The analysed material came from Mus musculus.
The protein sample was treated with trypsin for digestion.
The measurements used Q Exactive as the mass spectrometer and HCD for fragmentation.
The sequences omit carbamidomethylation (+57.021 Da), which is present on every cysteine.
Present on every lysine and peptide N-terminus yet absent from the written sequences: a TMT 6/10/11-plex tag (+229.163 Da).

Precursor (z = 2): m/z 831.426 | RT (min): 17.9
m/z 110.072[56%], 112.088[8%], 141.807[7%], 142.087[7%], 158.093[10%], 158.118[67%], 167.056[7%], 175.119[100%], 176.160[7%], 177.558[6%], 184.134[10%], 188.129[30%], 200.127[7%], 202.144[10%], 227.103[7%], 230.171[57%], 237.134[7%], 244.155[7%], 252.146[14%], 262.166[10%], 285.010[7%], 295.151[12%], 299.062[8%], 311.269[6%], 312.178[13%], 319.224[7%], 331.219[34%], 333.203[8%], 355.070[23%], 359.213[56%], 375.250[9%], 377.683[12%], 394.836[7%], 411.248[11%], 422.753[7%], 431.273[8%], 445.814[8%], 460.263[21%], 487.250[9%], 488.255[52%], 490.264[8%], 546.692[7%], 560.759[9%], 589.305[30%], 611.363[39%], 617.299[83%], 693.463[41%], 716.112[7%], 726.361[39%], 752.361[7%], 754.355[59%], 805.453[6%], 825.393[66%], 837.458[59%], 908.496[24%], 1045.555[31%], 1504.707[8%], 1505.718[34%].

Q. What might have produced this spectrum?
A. EEEHAPESIVHR
Confidence: 99%

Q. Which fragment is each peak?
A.
imm H: 110.072
imm R-NH3: 112.088
y1-NH3: 158.093
y1: 175.119
PE internal: 227.103
whole tag: 230.171
VH internal: 237.134
y2-NH3: 295.151
y2: 312.178
a1: 331.219
b1: 359.213
y3: 411.248
a2: 460.263
b2: 488.255
b8-H2O²⁺: 560.759
a3: 589.305
y5: 611.363
b3: 617.299
a4: 726.361
b4: 754.355
b5: 825.393
y7: 837.458
y8: 908.496
y9: 1045.555

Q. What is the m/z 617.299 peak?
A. m/z 617.299 is due to b3, that is, the first 3 residues (EEE), charge 1+.

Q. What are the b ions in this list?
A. b1, b2, b3, b4 and b5.